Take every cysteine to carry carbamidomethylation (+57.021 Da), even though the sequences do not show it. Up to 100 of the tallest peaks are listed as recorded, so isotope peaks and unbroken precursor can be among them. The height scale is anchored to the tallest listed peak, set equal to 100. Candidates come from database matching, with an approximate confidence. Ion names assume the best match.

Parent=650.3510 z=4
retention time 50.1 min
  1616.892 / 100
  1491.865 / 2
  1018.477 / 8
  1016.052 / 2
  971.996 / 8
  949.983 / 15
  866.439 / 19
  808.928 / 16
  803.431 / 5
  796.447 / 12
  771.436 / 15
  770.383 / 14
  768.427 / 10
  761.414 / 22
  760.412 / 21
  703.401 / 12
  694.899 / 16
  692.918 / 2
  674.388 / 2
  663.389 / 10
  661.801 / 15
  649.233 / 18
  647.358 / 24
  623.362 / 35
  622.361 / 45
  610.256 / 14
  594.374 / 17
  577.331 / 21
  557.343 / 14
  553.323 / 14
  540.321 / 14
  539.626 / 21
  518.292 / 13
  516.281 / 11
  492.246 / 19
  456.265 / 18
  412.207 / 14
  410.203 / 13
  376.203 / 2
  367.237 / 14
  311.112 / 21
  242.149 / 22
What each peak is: 242.149 -> internal AGL; 539.626 -> y13^3; 622.361 -> b7-NH3; 623.362 -> b7-NH3 iso1; 674.388 -> y5; 760.412 -> y12^2; 768.427 -> b8; 803.431 -> y6; 808.928 -> y13^2; 866.439 -> y14^2; 971.996 -> y16-NH3^2; 1616.892 -> y13
Candidate sequences:
1. VLNAGLAEVDPDLFDIIEKEKNR, 90%
Mods: none; Error: +1.8 ppm; Bonds covered: 6 of 22; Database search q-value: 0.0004; Organism: Chlamydomonas reinhardtii; Residues the ladder does not order: V1-E8, D12-I17, K19-R23

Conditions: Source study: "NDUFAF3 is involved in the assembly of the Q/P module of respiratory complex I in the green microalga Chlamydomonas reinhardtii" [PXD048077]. The sample originates from Chlamydomonas reinhardtii. Recorded for this sample: material: purified mitochondria; extract: immunoprecipitation eluate. Proteins were digested with trypsin. Mass spectrometer: Q Exactive.